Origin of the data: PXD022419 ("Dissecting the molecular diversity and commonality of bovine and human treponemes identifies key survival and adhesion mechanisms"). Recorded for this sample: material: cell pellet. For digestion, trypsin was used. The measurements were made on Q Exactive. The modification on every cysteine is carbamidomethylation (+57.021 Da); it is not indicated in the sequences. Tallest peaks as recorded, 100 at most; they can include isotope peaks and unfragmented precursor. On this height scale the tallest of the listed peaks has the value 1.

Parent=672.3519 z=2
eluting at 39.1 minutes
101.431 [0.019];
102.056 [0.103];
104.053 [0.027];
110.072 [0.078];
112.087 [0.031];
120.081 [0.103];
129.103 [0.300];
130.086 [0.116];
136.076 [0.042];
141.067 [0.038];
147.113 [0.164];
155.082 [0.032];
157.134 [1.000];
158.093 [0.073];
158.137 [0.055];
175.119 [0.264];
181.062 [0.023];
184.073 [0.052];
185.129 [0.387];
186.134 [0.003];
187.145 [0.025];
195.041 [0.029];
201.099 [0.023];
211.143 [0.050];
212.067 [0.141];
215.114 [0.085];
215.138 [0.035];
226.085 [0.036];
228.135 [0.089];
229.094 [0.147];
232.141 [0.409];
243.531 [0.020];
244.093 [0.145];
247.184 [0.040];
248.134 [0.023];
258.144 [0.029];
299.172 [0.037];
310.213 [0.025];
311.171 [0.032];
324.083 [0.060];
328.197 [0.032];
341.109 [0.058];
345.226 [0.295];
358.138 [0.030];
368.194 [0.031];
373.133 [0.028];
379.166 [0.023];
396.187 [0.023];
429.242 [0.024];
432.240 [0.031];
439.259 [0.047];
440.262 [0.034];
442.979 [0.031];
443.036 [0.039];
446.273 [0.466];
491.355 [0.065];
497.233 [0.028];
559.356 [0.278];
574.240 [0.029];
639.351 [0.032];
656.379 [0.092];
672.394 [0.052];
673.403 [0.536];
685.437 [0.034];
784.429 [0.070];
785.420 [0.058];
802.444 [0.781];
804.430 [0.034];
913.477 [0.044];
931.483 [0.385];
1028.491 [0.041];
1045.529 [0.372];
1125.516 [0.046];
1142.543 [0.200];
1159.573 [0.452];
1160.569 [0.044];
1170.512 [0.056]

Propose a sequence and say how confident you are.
{"ALNNEENLTLGR": "99%"}

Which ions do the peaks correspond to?
102.056 -> imm. E, 112.087 -> imm. R-NH3, 157.134 -> a2, 158.093 -> y1-NH3, 158.137 -> a2 isotope, 175.119 -> y1, 185.129 -> b2, 186.134 -> b2 isotope, 187.145 -> internal LT-CO, 201.099 -> internal NN-CO, 215.114 -> y2-NH3, 215.138 -> internal LT, 226.085 -> internal NE-H2O, 228.135 -> internal LN, 229.094 -> internal NN, 232.141 -> y2, 244.093 -> internal NE, 299.172 -> b3, 328.197 -> y3-NH3, 345.226 -> y3, 358.138 -> internal NNE, 373.133 -> internal NEE, 396.187 -> b4-NH3, 429.242 -> y4-NH3, 446.273 -> y4, 559.356 -> y5, 656.379 -> y6-NH3, 784.429 -> y7-H2O, 785.420 -> y7-NH3, 802.444 -> y7, 913.477 -> y8-H2O, 931.483 -> y8, 1045.529 -> y9, 1142.543 -> y10-NH3, 1159.573 -> y10, 1160.569 -> y10 isotope

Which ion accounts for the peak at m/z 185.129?
That peak, m/z 185.129, is b2: the first 2 residues (AL), charge 1+.

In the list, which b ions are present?
b2 and b3.